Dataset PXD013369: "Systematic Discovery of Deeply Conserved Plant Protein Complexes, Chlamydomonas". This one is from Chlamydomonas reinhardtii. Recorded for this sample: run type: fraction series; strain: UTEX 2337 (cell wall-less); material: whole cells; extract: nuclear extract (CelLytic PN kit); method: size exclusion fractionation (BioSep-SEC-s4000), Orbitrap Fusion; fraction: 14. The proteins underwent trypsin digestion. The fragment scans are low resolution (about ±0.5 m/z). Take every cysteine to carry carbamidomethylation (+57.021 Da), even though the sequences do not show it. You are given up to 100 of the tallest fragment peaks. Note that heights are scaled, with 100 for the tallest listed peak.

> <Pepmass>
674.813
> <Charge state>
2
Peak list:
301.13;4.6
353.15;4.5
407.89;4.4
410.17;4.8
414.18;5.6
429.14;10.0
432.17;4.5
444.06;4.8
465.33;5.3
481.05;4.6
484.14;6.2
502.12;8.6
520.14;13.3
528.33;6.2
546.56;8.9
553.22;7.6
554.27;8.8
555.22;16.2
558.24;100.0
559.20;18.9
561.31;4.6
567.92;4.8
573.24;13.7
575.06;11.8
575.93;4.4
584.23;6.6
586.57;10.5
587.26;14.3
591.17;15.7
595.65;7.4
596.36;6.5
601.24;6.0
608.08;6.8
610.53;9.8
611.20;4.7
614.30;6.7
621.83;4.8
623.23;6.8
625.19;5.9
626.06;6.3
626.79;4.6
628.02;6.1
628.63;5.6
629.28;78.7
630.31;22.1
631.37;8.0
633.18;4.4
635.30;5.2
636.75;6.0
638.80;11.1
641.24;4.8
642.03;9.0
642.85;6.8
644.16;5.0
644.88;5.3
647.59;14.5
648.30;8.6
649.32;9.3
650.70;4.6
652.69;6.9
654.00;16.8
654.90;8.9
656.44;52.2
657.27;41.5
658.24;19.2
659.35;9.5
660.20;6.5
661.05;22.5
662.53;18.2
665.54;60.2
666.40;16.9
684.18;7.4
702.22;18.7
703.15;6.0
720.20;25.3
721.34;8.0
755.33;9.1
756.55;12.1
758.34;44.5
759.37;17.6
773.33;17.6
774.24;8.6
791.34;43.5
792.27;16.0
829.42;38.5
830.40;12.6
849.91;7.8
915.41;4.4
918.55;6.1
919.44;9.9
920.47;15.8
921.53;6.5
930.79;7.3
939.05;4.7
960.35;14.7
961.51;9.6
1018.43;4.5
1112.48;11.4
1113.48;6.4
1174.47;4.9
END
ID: ASTEMAEAPNATR
Posterior probability: 99%
Modified residues: none
Bonds covered: 6 of 12
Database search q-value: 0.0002
From protein: Plastid lipid-associated protein/fibrillin conserved domain-containing protein (CHLRE_14g611450v5, A0A2K3CX90)
Observed mass: 1347.611 Da
Order not fixed by the main ion series: A1-E4, P9-T12
Peak assignments: 558.24 = y5, 629.28 = y6, 758.34 = y7, 829.42 = y8, 960.35 = y9, 520.14 = b5, 591.17 = b6, 720.20 = b7, 791.34 = b8, 1174.47 = b12, 611.20 = y6-H2O, 502.12 = b5-H2O, 573.24 = b6-H2O, 702.22 = b7-H2O, 773.33 = b8-H2O, 665.54 = precursor-H2O++, 559.20 = y5 isotope, 630.31 = y6 isotope, 703.15 = b7-H2O isotope, 721.34 = b7 isotope, 759.37 = y7 isotope, 774.24 = b8-H2O isotope, 792.27 = b8 isotope, 830.40 = y8 isotope, 961.51 = y9 isotope